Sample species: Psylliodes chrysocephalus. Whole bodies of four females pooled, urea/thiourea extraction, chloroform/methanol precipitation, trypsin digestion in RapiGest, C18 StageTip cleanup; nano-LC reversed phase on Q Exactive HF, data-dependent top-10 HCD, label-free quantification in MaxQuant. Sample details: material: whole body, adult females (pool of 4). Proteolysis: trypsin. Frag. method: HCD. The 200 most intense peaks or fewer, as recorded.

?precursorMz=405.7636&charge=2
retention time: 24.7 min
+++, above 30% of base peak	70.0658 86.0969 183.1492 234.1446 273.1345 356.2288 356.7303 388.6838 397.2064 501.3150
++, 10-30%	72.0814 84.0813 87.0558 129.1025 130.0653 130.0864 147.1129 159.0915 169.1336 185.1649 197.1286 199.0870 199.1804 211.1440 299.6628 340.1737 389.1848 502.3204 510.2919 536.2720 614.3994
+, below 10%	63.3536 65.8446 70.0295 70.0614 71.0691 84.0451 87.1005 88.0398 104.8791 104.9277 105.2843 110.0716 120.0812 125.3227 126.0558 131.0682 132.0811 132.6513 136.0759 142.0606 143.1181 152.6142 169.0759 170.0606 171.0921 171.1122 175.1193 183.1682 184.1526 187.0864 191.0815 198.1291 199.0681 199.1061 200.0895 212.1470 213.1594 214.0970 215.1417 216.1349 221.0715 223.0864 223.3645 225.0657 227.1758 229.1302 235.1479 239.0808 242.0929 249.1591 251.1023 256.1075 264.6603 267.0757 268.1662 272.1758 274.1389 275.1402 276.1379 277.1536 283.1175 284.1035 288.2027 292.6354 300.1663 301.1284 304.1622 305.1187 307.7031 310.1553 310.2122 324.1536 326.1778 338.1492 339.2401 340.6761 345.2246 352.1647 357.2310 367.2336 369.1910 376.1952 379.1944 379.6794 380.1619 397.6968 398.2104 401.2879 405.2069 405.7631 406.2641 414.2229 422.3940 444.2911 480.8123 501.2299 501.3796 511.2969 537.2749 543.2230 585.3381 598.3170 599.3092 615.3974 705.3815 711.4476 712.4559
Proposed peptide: VPIGVVAR, 99%
Mods: none
Molecular formula: C37H67N11O9
Theoretical neutral mass: 809.5123 Da
Precursor error: +0.4 ppm
Intensity explained: 41%
Bond coverage: 6 of 7
Neutral mass: 809.513 Da
Stretches of unproven order: V6-A7
Fragment ions:
y7^2	356.2288
y5	501.3150
imm L/I	86.0969
imm P	70.0658
y7^2 iso1	356.7303
imm V	72.0814
b2	197.1286
y6	614.3994
a2	169.1336
y5 iso1	502.3204
y3	345.2246
y1	175.1193
precursor^2	405.7631
y6 iso1	615.3974
y7	711.4476
y4	444.2911
y7 iso1	712.4559
b4	367.2336
PIG internal	268.1662
precursor^2 iso1	406.2641
y7^2 iso2	357.2310
a4	339.2401
y2-NH3	229.1302
b3	310.2122
y6^2	307.7031
imm L/I iso1	87.1005
imm P iso1	71.0691